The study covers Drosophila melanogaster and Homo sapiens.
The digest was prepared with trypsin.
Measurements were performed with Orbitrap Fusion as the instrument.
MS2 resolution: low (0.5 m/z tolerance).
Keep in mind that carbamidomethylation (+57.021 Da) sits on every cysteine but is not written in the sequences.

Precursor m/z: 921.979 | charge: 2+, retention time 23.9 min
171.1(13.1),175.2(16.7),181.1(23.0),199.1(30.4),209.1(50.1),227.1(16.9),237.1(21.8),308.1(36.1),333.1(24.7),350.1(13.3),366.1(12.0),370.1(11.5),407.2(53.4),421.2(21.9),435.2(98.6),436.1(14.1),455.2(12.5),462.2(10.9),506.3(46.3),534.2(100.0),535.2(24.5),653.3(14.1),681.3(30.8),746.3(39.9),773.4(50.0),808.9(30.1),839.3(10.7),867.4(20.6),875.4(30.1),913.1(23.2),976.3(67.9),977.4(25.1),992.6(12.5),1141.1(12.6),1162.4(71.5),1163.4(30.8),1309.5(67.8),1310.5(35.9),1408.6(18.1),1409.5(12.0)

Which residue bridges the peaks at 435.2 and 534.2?
The step is 99.0; valine (V) has residue mass 99.1 and matches it.

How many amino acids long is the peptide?
16 residues.

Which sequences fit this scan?
LIAHVFWTEGNIESAR [0.99]

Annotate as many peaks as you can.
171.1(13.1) [?],175.2(16.7) [y1],181.1(23.0) [?],199.1(30.4) [a2],209.1(50.1) [b2-H2O],227.1(16.9) [b2],237.1(21.8) [?],308.1(36.1) [?],333.1(24.7) [y3],350.1(13.3) [?],366.1(12.0) [?],370.1(11.5) [?],407.2(53.4) [a4],421.2(21.9) [?],435.2(98.6) [b4],436.1(14.1) [b4 isotope],455.2(12.5) [?],462.2(10.9) [y4],506.3(46.3) [a5],534.2(100.0) [b5],535.2(24.5) [b5 isotope],653.3(14.1) [a6],681.3(30.8) [b6],746.3(39.9) [y7],773.4(50.0) [y13++],808.9(30.1) [y14++],839.3(10.7) [a7],867.4(20.6) [b7],875.4(30.1) [y8],913.1(23.2) [p-H2O++],976.3(67.9) [y9],977.4(25.1) [y9 isotope],992.6(12.5) [?],1141.1(12.6) [?],1162.4(71.5) [y10],1163.4(30.8) [y10 isotope],1309.5(67.8) [y11],1310.5(35.9) [y11 isotope],1408.6(18.1) [y12],1409.5(12.0) [y12 isotope]